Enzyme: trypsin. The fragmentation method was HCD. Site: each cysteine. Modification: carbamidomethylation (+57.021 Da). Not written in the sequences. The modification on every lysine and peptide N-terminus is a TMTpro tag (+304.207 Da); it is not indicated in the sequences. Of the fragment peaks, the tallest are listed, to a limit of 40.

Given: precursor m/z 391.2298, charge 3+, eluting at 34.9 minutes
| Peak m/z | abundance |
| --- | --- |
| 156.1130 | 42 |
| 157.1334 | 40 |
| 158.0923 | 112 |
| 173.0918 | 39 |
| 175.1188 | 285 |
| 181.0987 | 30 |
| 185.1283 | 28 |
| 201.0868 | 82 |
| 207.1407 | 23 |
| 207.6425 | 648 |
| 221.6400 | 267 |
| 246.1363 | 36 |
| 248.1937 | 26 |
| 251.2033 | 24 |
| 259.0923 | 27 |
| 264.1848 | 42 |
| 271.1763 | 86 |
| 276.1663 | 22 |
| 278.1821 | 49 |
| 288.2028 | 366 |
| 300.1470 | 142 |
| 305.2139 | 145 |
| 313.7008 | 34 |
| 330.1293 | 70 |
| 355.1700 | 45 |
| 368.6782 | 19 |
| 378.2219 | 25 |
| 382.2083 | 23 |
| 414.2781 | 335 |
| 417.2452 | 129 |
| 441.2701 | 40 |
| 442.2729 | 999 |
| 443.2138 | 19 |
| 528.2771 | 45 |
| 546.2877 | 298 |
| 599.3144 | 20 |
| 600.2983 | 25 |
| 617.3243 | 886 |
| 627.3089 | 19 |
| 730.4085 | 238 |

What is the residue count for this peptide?
Number of residues: 7.

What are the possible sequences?
HIAEELR
ID confidence: strong

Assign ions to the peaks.
157.13 internal-IA-28, 158.09 y1-17, 173.09 internal-AE-28, 175.12 y1, 185.13 internal-IA, 201.09 internal-AE, 221.64 b1^2, 259.09 internal-EE, 271.18 y2-17, 278.18 b2^2, 288.20 y2, 305.21 tag ion, 313.70 b3^2, 330.13 internal-AEE, 378.22 b4^2, 414.28 a1, 417.25 y3, 442.27 b1, 443.21 internal-IAEE, 528.28 y4-18, 546.29 y4, 599.31 y5-18, 600.30 y5-17, 617.32 y5, 730.41 y6